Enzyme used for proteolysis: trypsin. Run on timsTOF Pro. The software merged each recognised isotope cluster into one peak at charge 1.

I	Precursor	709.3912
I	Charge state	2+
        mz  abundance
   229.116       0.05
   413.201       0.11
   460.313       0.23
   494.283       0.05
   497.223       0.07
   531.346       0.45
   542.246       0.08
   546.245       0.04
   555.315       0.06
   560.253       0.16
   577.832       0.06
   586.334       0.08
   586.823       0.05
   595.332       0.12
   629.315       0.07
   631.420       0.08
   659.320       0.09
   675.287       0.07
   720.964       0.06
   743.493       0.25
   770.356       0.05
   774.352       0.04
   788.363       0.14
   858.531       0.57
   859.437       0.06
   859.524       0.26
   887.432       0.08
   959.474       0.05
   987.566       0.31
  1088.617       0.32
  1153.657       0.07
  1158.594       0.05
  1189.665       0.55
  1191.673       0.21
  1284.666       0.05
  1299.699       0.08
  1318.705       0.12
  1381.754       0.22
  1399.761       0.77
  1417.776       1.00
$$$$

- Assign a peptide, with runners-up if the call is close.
  VETTEDLVAK[Lactyl]LK
Chance of being right: 90%

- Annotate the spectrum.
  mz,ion
460.313,y3
531.346,y4
743.493,y6
858.531,y7
987.566,y8
494.283,y8^2
1088.617,y9
1189.665,y10
595.332,y10^2
1318.705,y11
229.116,b2
560.253,b5
675.287,b6
788.363,b7
887.432,b8
1158.594,b10
586.334,y10-18^2
586.823,y10-17^2
413.201,b4-18
542.246,b5-18
770.356,b7-18
859.437,a8
1417.776,parent

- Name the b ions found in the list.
  b2, b5, b6, b7, b8 and b10.

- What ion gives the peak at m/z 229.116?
  The peak at m/z 229.116 comes from b2, that is, the first 2 residues (VE), charge 1+.